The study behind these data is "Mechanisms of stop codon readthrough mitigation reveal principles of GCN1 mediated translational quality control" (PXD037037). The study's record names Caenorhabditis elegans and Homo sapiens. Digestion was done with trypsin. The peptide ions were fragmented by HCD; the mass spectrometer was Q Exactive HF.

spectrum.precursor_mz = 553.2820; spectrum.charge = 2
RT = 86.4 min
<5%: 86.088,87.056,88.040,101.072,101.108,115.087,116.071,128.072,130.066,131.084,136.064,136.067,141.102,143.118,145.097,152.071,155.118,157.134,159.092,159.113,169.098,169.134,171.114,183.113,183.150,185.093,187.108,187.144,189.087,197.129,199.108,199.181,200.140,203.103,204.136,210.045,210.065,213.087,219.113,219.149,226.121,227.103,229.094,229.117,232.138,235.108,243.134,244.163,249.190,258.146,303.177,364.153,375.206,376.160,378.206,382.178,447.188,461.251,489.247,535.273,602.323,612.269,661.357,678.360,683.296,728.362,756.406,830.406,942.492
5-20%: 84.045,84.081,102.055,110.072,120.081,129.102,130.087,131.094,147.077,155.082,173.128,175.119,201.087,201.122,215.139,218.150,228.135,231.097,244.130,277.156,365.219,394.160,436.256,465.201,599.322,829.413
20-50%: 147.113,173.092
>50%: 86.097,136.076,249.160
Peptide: YITEYAFAK, almost certain
Formula: C54H76N10O15 | Calculated monoisotopic mass: 1104.5492 Da | Precursor mass error: +0.3 ppm | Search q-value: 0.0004 | Source protein: Large ribosomal subunit protein mL45 (mrpl-45, Q95Y71) | Organism: Caenorhabditis elegans | Observed mass: 1104.549 Da | Order not fixed by the main ion series: none
Fragment matches: {"y1": 147.113, "y2": 218.150, "y3": 365.219, "y4": 436.256, "y5": 599.322, "y6": 728.362, "y7": 829.413, "y8": 942.492, "b2": 277.156, "b3": 378.206, "y1-18": 129.102, "y1-17": 130.087, "y2-18": 200.140, "y2-17": 201.122, "a2": 249.160, "internal IT-28": 187.144, "internal IT-18": 197.129, "internal TE-28": 203.103, "internal TE-18": 213.087, "internal IT": 215.139, "internal AF": 219.113, "internal TE": 231.097, "internal YA": 235.108, "internal EYA": 364.153, "internal YAF": 382.178, "internal TEY": 394.160, "internal TEYA": 465.201, "imm. E-18": 84.045, "imm. K-17": 84.081, "imm. L/I": 86.097, "imm. K": 101.108, "imm. E": 102.055, "imm. F": 120.081, "imm. Y": 136.076}